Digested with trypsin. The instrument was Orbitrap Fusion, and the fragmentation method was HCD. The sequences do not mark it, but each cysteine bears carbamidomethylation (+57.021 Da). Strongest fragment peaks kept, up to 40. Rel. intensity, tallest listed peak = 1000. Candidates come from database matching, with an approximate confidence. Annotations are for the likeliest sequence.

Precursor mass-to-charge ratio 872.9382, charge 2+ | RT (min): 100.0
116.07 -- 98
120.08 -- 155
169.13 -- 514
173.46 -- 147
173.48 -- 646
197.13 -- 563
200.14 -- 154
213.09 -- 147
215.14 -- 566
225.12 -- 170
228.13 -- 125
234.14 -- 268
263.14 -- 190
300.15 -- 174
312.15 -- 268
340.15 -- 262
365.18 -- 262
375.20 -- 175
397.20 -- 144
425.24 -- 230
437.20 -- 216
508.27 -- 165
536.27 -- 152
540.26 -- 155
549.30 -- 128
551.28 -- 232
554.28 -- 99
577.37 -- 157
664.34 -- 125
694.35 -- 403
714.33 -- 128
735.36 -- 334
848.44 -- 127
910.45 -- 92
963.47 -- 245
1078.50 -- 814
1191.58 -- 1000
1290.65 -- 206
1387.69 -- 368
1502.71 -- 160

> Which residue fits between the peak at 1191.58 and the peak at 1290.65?
The gap comes to 99.07. The residue that fits is valine (V), residue mass 99.07.

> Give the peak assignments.
- y11, 1191.58
- y10, 1078.50
- a2, 215.14
- int(PV), 197.13
- int(PV-CO), 169.13
- y13^2, 694.35
- y13, 1387.69
- y7, 735.36
- int(DPV), 312.15
- y2, 234.14
- b3-H2O, 340.15
- y3, 365.18
- y9, 963.47
- int(IDPV), 425.24
- b4-H2O, 437.20
- y12, 1290.65
- int(DIA), 300.15
- b2-H2O, 225.12
- int(PVLDD), 540.26
- b5-H2O, 536.27
- int(DP), 213.09
- y5, 549.30
- y8, 848.44
- b5, 554.28

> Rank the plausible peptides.
EIDPVLDDIADAIMSK
Posterior probability: 0.99

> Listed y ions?
y2, y3, y5, y7, y8, y9, y10, y11, y12 and y13.

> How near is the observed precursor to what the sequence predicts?
Theoretical m/z 872.9373; mass error +1.0 ppm.

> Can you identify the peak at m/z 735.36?
Peak at m/z 735.36, assigned y7: the last 7 residues (ADAIMSK), charge 1+.

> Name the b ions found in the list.
b5.